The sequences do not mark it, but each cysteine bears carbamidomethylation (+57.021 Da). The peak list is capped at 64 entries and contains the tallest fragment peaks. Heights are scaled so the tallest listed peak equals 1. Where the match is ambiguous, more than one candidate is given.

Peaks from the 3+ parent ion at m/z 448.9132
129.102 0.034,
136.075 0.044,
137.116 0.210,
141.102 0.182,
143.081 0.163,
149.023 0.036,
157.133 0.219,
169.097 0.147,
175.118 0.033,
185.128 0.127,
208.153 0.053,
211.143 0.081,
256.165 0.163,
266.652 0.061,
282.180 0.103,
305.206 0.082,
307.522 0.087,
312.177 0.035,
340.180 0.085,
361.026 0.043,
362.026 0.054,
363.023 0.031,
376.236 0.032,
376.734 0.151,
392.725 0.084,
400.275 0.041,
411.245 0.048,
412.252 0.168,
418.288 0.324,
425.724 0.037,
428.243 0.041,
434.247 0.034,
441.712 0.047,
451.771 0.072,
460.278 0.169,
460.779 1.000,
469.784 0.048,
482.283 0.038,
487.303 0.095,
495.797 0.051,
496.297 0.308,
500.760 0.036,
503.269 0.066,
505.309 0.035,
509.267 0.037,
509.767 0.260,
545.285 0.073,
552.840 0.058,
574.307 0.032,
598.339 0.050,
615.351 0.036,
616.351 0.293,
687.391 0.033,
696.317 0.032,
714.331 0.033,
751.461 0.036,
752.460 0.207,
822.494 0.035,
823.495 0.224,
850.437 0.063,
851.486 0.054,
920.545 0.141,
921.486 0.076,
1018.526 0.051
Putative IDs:
#1 AALAPAK(+8)ES(ph)PR(+10)K(+8), probability 99%
Molecular formula: C36[13C]18H96N9[15N]8O19P; Calculated mass: 1343.7173 Da; Share of listed intensity explained: 73%; Cleavages seen: 6 of 11; Protein match: Treacle protein (TCOF1, Q13428)
Fragment ions: 460.779 y8-H3PO4++, 418.288 y3+, 496.297 y9-H3PO4++, 616.351 y5-H3PO4+, 509.767 y8++, 823.495 y7-H3PO4+, 157.133 int. AL-CO, 137.116 y1-H2O+, 752.460 y6-H3PO4+, 141.102 int. AP-CO, 412.252 y7-H3PO4++, 143.081 b2+, 256.165 b3+, 376.734 y6-H3PO4++, 169.097 int. AP, 920.545 y8-H3PO4+, 185.128 int. AL, 282.180 int. LAP, 305.206 int. PAK(+8), 545.285 y9++, 850.437 y6+, 552.840 y10-H3PO4++, 208.153 int. AK(+8), 1018.526 y8+, 400.275 y3-H2O+, 425.724 y6++, 500.760 y8-H2O++, 434.247 int. PAK(+8)E, 714.331 y5+, 696.317 y5-H2O+

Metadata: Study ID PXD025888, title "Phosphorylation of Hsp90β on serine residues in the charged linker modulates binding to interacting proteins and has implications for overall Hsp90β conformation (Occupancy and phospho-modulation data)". Sample species: Homo sapiens. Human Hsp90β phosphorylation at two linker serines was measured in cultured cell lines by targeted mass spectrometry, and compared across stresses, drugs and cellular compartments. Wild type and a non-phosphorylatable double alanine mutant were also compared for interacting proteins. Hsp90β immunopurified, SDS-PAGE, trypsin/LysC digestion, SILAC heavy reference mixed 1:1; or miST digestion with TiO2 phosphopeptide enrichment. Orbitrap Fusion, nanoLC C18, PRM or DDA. Data acquired on Orbitrap Fusion.